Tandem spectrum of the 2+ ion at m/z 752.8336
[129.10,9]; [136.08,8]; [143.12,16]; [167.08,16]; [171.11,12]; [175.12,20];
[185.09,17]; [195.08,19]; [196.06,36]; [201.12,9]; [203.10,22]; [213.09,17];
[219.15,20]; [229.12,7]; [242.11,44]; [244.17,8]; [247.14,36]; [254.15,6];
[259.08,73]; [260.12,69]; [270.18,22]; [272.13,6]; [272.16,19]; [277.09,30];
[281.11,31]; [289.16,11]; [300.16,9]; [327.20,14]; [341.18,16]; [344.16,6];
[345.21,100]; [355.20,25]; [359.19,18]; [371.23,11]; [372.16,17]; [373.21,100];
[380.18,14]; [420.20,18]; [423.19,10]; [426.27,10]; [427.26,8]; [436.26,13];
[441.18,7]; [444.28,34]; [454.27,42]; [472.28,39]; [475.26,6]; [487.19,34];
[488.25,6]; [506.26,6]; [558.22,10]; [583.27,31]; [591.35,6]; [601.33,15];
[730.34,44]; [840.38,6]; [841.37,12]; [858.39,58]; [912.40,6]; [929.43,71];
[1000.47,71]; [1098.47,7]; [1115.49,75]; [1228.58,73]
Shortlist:
* EM[Oxidation]LDAAQFFM[Oxidation]NR - 0.99
Modified residues: oxidation on M2 and oxidation on M10
Elemental formula: C64H97N17O21S2
Calculated mass: 1503.6486 Da
Intensity explained: 41%
Bonds covered: 9 of 11
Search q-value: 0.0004
Precursor neutral mass: 1503.653 Da
Identified fragments:
[129.10,9] "n/a"; [136.08,8] "n/a"; [143.12,16] "n/a"; [167.08,16] "n/a"; [171.11,12] "n/a"; [175.12,20] "y1";
[185.09,17] "n/a"; [195.08,19] "n/a"; [196.06,36] "n/a"; [201.12,9] "n/a"; [203.10,22] "n/a"; [213.09,17] "b2-64";
[219.15,20] "n/a"; [229.12,7] "n/a"; [242.11,44] "n/a"; [244.17,8] "n/a"; [247.14,36] "n/a"; [254.15,6] "n/a";
[259.08,73] "b2-18"; [260.12,69] "n/a"; [270.18,22] "n/a"; [272.13,6] "y2-17"; [272.16,19] "n/a"; [277.09,30] "b2";
[281.11,31] "n/a"; [289.16,11] "y2"; [300.16,9] "int(LDA)"; [327.20,14] "n/a"; [341.18,16] "n/a"; [344.16,6] "n/a";
[345.21,100] "n/a"; [355.20,25] "n/a"; [359.19,18] "n/a"; [371.23,11] "n/a"; [372.16,17] "b3-18"; [373.21,100] "n/a";
[380.18,14] "n/a"; [420.20,18] "n/a"; [423.19,10] "n/a"; [426.27,10] "n/a"; [427.26,8] "n/a"; [436.26,13] "n/a";
[441.18,7] "n/a"; [444.28,34] "n/a"; [454.27,42] "n/a"; [472.28,39] "n/a"; [475.26,6] "n/a"; [487.19,34] "b4-18";
[488.25,6] "n/a"; [506.26,6] "n/a"; [558.22,10] "b5-18"; [583.27,31] "y4"; [591.35,6] "n/a"; [601.33,15] "n/a";
[730.34,44] "y5"; [840.38,6] "n/a"; [841.37,12] "y6-17"; [858.39,58] "y6"; [912.40,6] "y7-17"; [929.43,71] "y7";
[1000.47,71] "y8"; [1098.47,7] "y9-17"; [1115.49,75] "y9"; [1228.58,73] "y10"

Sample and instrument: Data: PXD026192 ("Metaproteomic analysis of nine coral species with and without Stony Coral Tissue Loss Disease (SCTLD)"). The sample: organism: Pseudodiploria strigosa; material: coral nubbin (tissue with skeleton). The proteins were cleaved with trypsin. Mass spectrometer used: Orbitrap Fusion Lumos.